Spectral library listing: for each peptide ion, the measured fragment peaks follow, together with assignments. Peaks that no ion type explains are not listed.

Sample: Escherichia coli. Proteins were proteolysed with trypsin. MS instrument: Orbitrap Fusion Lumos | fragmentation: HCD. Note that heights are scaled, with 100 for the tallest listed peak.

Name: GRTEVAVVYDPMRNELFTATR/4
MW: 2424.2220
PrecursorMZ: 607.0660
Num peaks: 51
175.120 2 y1
224.630 3 y4++
235.145 4 internal VY-CO
263.140 3 internal VY
279.099 7 internal YD
298.165 6 y5++
307.668 7 b6++
347.205 7 y3
357.202 22 b7++
378.168 5 internal VYD
406.737 21 b8++
444.222 3 b4
445.902 8 y11+++
448.253 16 y4
488.269 6 b9++
538.599 6 y13+++
543.291 8 b5
545.782 5 b10++
571.621 3 y14+++
573.285 6 b15+++
586.333 3 a6
595.322 30 y5
602.562 4 parent-H2O++++
602.813 5 parent-NH3++++
610.979 4 b16+++
614.328 46 b6
628.290 5 internal PMRNE
659.343 6 y11-H2O++
660.003 2 b17+++
660.336 5 b17+++ 13C
668.348 100 y11++
685.402 7 a7
708.407 6 y6
713.397 77 b7
716.856 2 y12-H2O++
725.862 38 y12++
784.471 3 a8
798.388 5 y13-H2O++
798.887 6 y13-NH3++
807.394 89 y13++
812.465 35 b8
847.923 2 y14-H2O++
848.421 2 y14-NH3++
856.928 41 y14++
859.423 26 b15++
906.462 9 y15++
915.965 13 b16++
916.466 17 b16++ 13C
975.525 2 b9
989.499 3 b17++
1090.555 5 b10
Assignment confidence: very strong, 99%

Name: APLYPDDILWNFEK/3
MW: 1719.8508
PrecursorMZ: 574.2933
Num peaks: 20
159.092 12 imm(W)
199.181 5 internal IL-CO
227.176 6 internal IL
258.146 4 y2-H2O
301.130 5 internal WN
353.664 5 y5-NH3++
362.178 5 y5++
374.209 6 internal PLY
418.720 26 y6++
423.225 8 y3
445.247 16 b4
537.269 20 y4
657.325 5 b6
701.312 5 internal PLYPDD
723.349 100 y5
772.354 55 b7
836.433 46 y6
857.444 7 a8
885.438 77 b8
998.523 15 b9
Assignment confidence: very strong, 99%